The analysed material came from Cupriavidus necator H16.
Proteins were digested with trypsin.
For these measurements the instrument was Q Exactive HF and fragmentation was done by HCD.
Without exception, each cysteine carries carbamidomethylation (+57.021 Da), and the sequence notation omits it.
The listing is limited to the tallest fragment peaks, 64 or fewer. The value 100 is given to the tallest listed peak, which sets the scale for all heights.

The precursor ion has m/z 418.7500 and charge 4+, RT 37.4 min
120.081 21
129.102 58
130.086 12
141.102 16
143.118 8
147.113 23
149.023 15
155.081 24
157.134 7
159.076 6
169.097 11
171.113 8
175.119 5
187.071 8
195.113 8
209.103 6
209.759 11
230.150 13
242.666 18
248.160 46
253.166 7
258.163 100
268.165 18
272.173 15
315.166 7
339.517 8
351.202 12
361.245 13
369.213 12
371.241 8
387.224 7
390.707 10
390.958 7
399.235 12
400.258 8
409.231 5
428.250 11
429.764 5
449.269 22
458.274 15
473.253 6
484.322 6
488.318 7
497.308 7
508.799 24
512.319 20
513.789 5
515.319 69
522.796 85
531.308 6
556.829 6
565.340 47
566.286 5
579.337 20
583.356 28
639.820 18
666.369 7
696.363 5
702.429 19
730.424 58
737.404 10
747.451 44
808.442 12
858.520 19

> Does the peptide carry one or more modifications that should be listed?
No, none to report.

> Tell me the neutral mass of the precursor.
1670.971 Da, i.e. (m/z − 1.00728) × 4.

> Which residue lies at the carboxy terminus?
Lysine [K].

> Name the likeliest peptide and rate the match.
#1 IREIAFKGEIPGLTK (99%)

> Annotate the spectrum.
258.163 -> y5²⁺, 522.796 -> b9²⁺, 515.319 -> y5, 730.424 -> b6, 129.102 -> y1-H2O, 565.340 -> b5-H2O, 248.160 -> y2, 583.356 -> b5, 155.081 -> internal PG, 147.113 -> y1, 449.269 -> b8-H2O²⁺, 120.081 -> F immonium, 512.319 -> b4, 579.337 -> b10²⁺, 858.520 -> b7, 702.429 -> a6, 268.165 -> internal IPG, 458.274 -> b8²⁺, 230.150 -> y2-H2O, 361.245 -> y3, 399.235 -> b3, 130.086 -> y1-NH3, 369.213 -> internal PGLT, 428.250 -> internal KGEI, 143.118 -> internal GL-CO, 400.258 -> y4-H2O, 187.071 -> internal GE, 371.241 -> a3, 171.113 -> internal GL, 315.166 -> internal KGE, 253.166 -> b2-NH3, 497.308 -> y5-H2O, 484.322 -> a4, 159.076 -> internal GE-CO, 429.764 -> b7²⁺, 513.789 -> b9-H2O²⁺

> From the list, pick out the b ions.
b3, b4, b5, b6, b7, b8, b9 and b10.

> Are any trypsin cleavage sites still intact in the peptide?
2: after R2 and K7.